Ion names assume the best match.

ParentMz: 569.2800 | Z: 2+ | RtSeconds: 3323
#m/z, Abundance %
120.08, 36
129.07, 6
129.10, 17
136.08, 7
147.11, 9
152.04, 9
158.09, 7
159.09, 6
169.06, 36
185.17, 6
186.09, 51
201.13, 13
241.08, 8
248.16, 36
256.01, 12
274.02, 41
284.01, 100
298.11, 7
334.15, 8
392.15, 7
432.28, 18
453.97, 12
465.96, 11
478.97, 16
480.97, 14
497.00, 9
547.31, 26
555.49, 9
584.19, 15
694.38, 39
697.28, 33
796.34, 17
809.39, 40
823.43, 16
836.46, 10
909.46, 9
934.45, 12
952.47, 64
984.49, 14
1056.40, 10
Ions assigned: [(147.11, "y1"), (248.16, "y2"), (432.28, "y4"), (547.31, "y5"), (694.38, "y6"), (823.43, "y7"), (952.47, "y8"), (186.09, "b2"), (129.10, "y1-H2O"), (934.45, "y8-H2O"), (169.06, "b2-NH3"), (298.11, "b3-NH3"), (158.09, "a2"), (334.15, "internal FDA"), (392.15, "internal EFD"), (120.08, "imm(F)")]
Match: GQEEFDAITK (confidence 0.99)
Modified residues: none
Calculated monoisotopic mass: 1136.5350 Da
Neutral mass: 1136.545 Da

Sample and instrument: The biological source of the sample is Homo sapiens. The peptide ions were fragmented by HCD.